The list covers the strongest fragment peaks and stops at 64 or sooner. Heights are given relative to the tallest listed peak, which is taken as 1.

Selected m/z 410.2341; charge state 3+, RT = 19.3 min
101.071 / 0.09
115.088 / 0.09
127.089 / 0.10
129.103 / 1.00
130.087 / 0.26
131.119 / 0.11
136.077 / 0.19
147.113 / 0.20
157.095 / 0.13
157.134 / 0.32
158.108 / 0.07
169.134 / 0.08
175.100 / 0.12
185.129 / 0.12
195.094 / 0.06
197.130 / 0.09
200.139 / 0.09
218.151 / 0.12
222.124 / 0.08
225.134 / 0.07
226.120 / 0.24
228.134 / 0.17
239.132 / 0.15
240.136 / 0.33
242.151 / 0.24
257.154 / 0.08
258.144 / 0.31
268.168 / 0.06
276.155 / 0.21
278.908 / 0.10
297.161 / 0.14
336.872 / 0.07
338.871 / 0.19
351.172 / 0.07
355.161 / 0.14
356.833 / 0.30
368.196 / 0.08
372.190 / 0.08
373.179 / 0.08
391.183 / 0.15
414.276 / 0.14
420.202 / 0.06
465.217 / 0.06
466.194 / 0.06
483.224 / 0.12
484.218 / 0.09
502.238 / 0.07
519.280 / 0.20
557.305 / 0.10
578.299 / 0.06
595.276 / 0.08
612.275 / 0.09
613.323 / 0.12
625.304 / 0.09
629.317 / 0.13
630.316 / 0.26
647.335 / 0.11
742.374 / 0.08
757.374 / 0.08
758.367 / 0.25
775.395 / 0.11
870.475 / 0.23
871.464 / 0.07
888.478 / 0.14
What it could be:
  LAGVLQQKDEK	confident, 99%
Modifications: none; Calculated monoisotopic mass: 1227.6823 Da; Precursor mass error: -1.5 ppm; Cleavages seen: 9 of 10; Source protein: Ribosomal RNA small subunit methyltransferase A (rsmA, Q8NRY1); Species: Corynebacterium glutamicum; Observed mass: 1227.680 Da; Residues whose order the peaks leave open: L1-A2
Identified fragments:
ion	m/z
y1-H2O	129.10
a2	157.13
y2-H2O	258.14
y1-NH3	130.09
y5-NH3	630.32
y6-NH3	758.37
b3	242.15
y7-H2O	870.48
y2	276.16
y1	147.11
y4	519.28
int. AGV	228.13
y3	391.18
y7	888.48
b2	185.13
y5	647.34
y6	775.40
immonium Q	101.07
int. QKD	372.19

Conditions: Organism(s): Corynebacterium glutamicum ATCC 13032. Experimental condition: strain: ATCC 13032; genotype: wild type; material: cells; medium: glucose minimal medium; time: late exponential phase; treatment: regular iron; dose: 36 µM iron. Proteins were subjected to digestion with trypsin. Instrument used: TripleTOF 6600.